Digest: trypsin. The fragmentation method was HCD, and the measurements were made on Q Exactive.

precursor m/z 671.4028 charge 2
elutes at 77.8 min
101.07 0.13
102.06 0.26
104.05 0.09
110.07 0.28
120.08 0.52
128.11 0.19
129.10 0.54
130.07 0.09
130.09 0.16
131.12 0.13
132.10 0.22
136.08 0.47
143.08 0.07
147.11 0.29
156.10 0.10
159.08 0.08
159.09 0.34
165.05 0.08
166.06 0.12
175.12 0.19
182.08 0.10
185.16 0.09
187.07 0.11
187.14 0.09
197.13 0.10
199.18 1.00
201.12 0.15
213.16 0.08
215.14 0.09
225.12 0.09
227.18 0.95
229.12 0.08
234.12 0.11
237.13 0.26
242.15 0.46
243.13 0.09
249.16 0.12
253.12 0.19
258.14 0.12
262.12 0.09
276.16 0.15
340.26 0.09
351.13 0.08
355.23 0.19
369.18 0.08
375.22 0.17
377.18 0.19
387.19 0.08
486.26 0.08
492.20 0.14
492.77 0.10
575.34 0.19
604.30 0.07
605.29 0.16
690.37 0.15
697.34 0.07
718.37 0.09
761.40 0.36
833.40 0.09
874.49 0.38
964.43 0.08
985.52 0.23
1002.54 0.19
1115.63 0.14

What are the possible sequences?
LLIQLADSLVEK
Probability: 99%

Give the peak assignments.
* 101.07 = Imm-Q
* 102.06 = Imm-E
* 129.10 = y1-H2O
* 130.09 = y1-NH3
* 147.11 = y1
* 199.18 = a2
* 227.18 = b2
* 258.14 = y2-H2O
* 276.16 = y2
* 340.26 = b3
* 355.23 = internal LIQ
* 375.22 = y3
* 387.19 = internal LADS
* 492.77 = y9-H2O++
* 575.34 = y5
* 690.37 = y6
* 761.40 = y7
* 874.49 = y8
* 985.52 = y9-NH3
* 1002.54 = y9
* 1115.63 = y10

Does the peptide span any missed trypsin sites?
There are none.

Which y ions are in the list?
y1, y2, y3, y5, y6, y7, y8, y9 and y10.

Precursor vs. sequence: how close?
The expected m/z is 671.4030, making the error -0.4 ppm.